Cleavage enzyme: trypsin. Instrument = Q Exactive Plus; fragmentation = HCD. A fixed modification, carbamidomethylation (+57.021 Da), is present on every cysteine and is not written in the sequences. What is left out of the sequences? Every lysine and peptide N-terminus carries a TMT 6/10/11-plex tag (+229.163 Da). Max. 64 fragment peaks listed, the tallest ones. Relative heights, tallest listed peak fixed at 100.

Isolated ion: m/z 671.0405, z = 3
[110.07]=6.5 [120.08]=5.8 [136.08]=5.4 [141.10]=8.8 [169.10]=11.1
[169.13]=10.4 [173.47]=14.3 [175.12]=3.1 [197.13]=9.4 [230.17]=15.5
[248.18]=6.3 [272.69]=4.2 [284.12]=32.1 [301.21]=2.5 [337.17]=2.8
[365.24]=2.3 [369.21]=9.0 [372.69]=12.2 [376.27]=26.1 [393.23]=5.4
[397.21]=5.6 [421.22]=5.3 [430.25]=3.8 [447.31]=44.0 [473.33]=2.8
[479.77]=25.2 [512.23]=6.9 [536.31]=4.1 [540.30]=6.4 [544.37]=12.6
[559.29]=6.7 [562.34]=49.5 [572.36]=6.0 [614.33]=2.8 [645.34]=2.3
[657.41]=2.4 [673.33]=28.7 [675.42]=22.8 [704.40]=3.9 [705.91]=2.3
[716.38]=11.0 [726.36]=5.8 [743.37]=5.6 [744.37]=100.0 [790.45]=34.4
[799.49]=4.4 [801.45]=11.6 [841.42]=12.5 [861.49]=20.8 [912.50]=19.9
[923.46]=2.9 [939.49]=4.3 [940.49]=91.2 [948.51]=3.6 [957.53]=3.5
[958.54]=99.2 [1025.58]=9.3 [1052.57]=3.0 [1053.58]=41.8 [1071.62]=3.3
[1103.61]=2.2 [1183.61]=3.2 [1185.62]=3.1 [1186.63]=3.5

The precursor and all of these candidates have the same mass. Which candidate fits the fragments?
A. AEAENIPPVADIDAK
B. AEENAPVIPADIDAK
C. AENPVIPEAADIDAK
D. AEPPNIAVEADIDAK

Answer: B
b and y ion matches: 9 for A, 18 for B, 8 for C and 8 for D.

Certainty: 99%
Peak labels:
internal AP-CO	141.10
internal AP	169.10
internal PV-CO	169.13
internal PV	197.13
whole tag	230.17
internal PAD	284.12
b1+	301.21
y1+	376.27
internal IPAD	397.21
b2+	430.25
y2+	447.31
y7++	479.77
internal PADID	512.23
y8++	536.31
b3+	559.29
y3+	562.34
a4+	645.34
y4-H2O+	657.41
b4+	673.33
y4+	675.42
a5+	716.38
b5-H2O+	726.36
b5+	744.37
y5+	790.45
b6+	841.42
y6+	861.49
a7+	912.50
b7-NH3+	923.46
b7+	940.49
y7+	958.54
a8+	1025.58
b8+	1053.58
y8+	1071.62